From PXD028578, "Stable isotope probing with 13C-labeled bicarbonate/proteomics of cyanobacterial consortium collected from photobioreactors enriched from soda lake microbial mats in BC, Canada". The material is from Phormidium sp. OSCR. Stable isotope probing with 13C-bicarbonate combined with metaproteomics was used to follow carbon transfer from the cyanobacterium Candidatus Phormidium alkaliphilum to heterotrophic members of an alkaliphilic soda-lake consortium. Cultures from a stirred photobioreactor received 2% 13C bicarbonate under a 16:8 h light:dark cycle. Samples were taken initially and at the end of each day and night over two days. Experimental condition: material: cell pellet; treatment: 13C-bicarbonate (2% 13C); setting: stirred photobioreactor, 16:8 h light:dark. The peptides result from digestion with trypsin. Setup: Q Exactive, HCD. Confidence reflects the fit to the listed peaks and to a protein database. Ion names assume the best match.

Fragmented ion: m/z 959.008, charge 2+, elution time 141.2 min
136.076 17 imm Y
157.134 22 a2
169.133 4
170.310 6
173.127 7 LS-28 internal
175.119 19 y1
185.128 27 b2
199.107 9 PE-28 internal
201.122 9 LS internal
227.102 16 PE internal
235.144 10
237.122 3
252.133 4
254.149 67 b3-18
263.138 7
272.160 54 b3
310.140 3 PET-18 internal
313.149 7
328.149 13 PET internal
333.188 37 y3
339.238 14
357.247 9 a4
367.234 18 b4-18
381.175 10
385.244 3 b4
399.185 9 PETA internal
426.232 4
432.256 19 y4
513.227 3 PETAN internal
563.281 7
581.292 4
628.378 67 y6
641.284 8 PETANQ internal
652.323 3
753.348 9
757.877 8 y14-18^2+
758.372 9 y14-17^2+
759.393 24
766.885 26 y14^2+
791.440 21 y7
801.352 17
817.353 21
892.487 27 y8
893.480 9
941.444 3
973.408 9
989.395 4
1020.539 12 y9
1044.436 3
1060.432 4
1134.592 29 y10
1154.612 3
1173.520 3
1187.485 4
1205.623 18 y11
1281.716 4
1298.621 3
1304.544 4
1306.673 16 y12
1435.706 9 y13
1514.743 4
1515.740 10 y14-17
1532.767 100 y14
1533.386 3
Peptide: ALSIPETANQTYPVVGTR
Confidence: high, 99%
Other candidates: none
Elemental formula: C84H137N23O28
Calculated mass: 1916.0003 Da
Explained intensity: 77%
Bonds covered: 14 of 17
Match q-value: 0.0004
Measured neutral mass: 1916.001 Da
Order taken from the database: A1-L2, P13-V14, G16-T17